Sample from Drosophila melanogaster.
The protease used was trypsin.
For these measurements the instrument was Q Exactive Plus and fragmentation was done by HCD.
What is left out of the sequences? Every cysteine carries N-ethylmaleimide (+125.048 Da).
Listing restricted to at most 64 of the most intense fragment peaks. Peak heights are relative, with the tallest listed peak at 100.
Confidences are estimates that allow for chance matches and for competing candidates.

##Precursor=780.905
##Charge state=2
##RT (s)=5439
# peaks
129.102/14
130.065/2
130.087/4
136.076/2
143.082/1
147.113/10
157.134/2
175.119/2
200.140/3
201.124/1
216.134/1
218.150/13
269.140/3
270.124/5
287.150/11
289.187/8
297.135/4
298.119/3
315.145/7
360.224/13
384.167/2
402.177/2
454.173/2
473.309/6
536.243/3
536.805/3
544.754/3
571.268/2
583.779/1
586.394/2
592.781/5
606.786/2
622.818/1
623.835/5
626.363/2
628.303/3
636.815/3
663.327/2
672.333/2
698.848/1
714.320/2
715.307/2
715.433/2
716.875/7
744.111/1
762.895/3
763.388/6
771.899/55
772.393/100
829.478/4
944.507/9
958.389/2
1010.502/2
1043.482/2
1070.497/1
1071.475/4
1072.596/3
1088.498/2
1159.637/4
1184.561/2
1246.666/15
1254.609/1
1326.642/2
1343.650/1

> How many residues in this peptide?
The peptide is 14 residues long.

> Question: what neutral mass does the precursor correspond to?
M = (m/z − 1.00728) × 2 = 1559.795 Da.

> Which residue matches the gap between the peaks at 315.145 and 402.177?
Measured gap 87.032 versus residue mass 87.032: a match to serine (S).

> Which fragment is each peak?
147.113 → y1
218.150 → y2
289.187 → y3
360.224 → y4
473.309 → y5
586.394 → y6
715.433 → y7
829.478 → y8
944.507 → y9
1072.596 → y10
536.805 → y10^2
1159.637 → y11
1246.666 → y12
623.835 → y12^2
716.875 → y13^2
315.145 → b2
402.177 → b3
1088.498 → b9
544.754 → b9^2
636.815 → b11^2
1343.650 → b12
672.333 → b12^2
129.102 → y1-18
130.087 → y1-17
200.140 → y2-18
201.124 → y2-17
297.135 → b2-18
298.119 → b2-17
384.167 → b3-18
714.320 → b6-18
715.307 → b6-17
958.389 → b8-17
1070.497 → b9-18
1071.475 → b9-17
536.243 → b9-17^2
1184.561 → b10-17
592.781 → b10-17^2
1254.609 → b11-18
628.303 → b11-17^2
1326.642 → b12-17
663.327 → b12-18^2
698.848 → b13-18^2
287.150 → a2
771.899 → prec-18^2
772.393 → prec-17^2
143.082 → int AA
216.134 → int SK

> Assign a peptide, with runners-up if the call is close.
QWSSKDNEIIAAAK (confidence 0.99)